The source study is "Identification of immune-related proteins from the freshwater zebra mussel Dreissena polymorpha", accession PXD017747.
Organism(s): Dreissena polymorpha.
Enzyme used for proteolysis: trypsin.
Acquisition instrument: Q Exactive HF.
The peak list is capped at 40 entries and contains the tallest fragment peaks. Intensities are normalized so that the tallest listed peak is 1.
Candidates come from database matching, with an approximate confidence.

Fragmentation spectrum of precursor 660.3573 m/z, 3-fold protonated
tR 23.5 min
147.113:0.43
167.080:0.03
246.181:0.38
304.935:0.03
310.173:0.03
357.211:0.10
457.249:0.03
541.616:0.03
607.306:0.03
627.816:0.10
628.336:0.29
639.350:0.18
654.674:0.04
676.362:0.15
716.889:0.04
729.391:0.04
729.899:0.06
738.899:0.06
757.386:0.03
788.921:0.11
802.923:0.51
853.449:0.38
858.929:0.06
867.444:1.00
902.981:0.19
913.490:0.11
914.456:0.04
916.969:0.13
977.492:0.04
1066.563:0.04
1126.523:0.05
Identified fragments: 147.11 -> y1; 246.18 -> y2; 1066.56 -> y10; 676.36 -> y12(2+); 541.62 -> y14(3+); 357.21 -> b3; 628.34 -> b5; 757.39 -> b6; 913.49 -> b7; 457.25 -> b7(2+); 639.35 -> b11(2+); 802.92 -> b14(2+); 867.44 -> b15(2+); 916.97 -> b16(2+); 729.39 -> b13-18(2+); 729.90 -> b13-17(2+); 858.93 -> b15-17(2+); 654.67 -> prec-17(3+)
Proposed peptides:
* VKERDERPPVAPTEQ(deam)VK, probability 0.95
PTMs: deamidation on Q15
Formula: C85H143N25O29
Matched intensity: 76%
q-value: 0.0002
Source protein: Uncharacterized protein (DPMN_108715, A0A9D4K9F4)
Residues: 405-421
Organism: Dreissena polymorpha